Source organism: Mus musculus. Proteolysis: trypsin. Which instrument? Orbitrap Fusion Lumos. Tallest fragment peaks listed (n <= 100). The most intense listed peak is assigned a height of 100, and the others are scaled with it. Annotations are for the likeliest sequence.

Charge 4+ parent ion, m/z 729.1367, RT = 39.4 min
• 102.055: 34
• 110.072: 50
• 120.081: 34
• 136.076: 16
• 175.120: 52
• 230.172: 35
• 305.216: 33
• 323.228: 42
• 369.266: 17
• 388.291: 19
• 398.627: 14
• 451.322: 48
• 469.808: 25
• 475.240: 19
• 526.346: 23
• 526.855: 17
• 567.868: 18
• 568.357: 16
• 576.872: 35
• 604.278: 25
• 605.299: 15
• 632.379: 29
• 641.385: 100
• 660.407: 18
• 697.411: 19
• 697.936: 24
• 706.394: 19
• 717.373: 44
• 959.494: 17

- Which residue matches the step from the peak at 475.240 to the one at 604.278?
  The match is glutamate (E): gap 129.038, residue mass 129.043.

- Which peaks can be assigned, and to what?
  175.120 [y1 +R] | 475.240 [y3 +YH] | 604.278 [y4 +E] | 717.373 [y5 +L] | 959.494 [y7 +EL] | 369.266 [b1^2+ +[TMTpro]-K[TMTpro]] | 469.808 [b3^2+ +NS] | 526.346 [b4^2+ +I] | 576.872 [b5^2+ +T] | 641.385 [b6^2+ +E] | 697.936 [b7^2+ +I] | 567.868 [b5-18^2+] | 568.357 [b5-17^2+] | 632.379 [b6-18^2+] | 102.055 [imm(E)] | 110.072 [imm(H)] | 136.076 [imm(Y)] | 305.216 [whole tag]

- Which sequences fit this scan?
  [TMTpro]-K[TMTpro]NSITEISDNEDELLEYHR (prob. 99%)

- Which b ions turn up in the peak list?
  b1, b3, b4, b5, b6 and b7.